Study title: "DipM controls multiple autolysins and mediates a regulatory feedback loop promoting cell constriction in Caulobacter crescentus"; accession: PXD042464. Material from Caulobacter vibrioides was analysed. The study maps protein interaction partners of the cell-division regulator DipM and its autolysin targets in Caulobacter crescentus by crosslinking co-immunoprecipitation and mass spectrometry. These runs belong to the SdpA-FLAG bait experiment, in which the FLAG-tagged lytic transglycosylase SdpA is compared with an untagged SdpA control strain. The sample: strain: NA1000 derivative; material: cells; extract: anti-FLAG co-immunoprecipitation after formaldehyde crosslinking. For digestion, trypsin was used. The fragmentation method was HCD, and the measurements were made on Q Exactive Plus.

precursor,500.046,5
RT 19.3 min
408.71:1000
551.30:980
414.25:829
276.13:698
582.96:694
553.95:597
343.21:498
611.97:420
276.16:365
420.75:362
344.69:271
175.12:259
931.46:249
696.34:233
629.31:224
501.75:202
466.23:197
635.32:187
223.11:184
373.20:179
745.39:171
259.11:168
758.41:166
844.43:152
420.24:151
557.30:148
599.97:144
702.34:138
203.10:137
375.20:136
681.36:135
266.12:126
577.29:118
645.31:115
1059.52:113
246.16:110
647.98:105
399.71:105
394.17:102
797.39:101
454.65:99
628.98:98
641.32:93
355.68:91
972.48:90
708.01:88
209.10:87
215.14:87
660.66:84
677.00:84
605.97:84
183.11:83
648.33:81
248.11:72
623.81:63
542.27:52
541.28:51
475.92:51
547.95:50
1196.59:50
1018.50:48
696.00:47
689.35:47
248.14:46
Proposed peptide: FQVGSGSSSYARPAVADAGHHAPAR, probability 0.90
Chemical formula: C107H162N36O34; Monoisotopic mass: 2495.2054 Da; Backbone bonds with an ion: 17 of 24; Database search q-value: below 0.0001; Protein: Chemoreceptor McpA (mcpA, Q00986); Protein positions: 596-620; Taxon: Caulobacter vibrioides; Neutral mass: 2495.194 Da; Residues the ladder does not order: F1-Q2, G4-S7, Y10-A11, P13-V15
Matched peaks: [(175.12, "y1+"), (209.10, "internal HA"), (246.16, "y2+"), (248.14, "a2+"), (259.11, "b2-NH3+"), (266.12, "internal AGH"), (276.13, "b2+"), (276.16, "y5++"), (343.21, "y3+"), (344.69, "y6++"), (373.20, "y7++"), (375.20, "b3+"), (408.71, "y8++"), (414.25, "y4+"), (466.23, "y9++"), (475.92, "y14+++"), (501.75, "y10++"), (542.27, "y11-H2O++"), (551.30, "y5+"), (553.95, "y16+++"), (582.96, "y17+++"), (611.97, "y18+++"), (635.32, "y13++"), (708.01, "y22+++"), (745.39, "y7+")]